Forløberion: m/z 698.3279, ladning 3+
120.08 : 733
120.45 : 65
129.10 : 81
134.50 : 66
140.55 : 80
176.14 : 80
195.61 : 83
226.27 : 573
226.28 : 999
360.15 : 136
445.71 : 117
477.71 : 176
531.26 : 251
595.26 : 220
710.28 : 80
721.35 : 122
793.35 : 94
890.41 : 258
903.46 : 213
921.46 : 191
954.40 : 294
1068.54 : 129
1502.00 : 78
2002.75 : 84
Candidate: KTGETGFLSFAPFDPM[Oxidation]GM[Oxidation]K
Confidence: 0.90
Elemental formula: C94H141N21O29S2 | Bond coverage: 6 of 18 | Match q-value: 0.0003 | Protein match: Chlorophyll a-b binding protein, chloroplastic (CHLRE_12g508750v5, A8IKC8) | Protein positions: 131-149 | Order taken from the database: K1-F7, L8-S9, P12-F13, P15-K19
Labelled peaks: F immonium = 120.08, y1-18 = 129.10, PFD internal = 360.15, y8-64^2 = 445.71, y8^2 = 477.71, y5-64 = 531.26, y5 = 595.26, y6 = 710.28, b7 = 721.35, y8-64 = 890.41, b9-18 = 903.46, b9 = 921.46, y8 = 954.40, b10 = 1068.54

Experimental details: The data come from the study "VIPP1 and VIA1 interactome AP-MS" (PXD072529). The study covers Synechocystis sp. PCC 6803 and Chlamydomonas reinhardtii. Sample conditions: extract: co-immunoprecipitation eluate, in-gel trypsin digest. Proteins were cut into peptides with trypsin. Peptide fragmentation: HCD.